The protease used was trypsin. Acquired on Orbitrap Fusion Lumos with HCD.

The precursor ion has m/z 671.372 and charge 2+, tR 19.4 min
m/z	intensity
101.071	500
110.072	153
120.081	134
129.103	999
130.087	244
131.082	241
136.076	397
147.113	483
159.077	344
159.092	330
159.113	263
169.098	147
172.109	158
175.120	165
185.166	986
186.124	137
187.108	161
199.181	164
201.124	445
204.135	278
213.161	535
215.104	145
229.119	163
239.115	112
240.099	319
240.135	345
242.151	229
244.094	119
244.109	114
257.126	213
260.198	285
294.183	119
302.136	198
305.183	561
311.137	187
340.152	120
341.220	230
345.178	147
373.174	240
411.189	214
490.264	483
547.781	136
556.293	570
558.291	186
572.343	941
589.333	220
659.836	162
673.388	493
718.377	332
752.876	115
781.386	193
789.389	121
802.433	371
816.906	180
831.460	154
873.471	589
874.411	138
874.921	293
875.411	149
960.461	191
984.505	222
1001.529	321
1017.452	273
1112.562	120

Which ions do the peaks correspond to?
imm. Q 101.071
y1-H2O 129.103
y1-NH3 130.087
y1 147.113
a2 185.166
b2 213.161
internal AET 302.136
y3 305.183
b3 341.220
y11-H2O 2+ 556.293
y6 572.343
y7 673.388
y8 802.433
y9 873.471
y10-NH3 984.505
y10 1001.529
y11-NH3 1112.562

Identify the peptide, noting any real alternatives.
VLQQAETPGLGTK [0.98]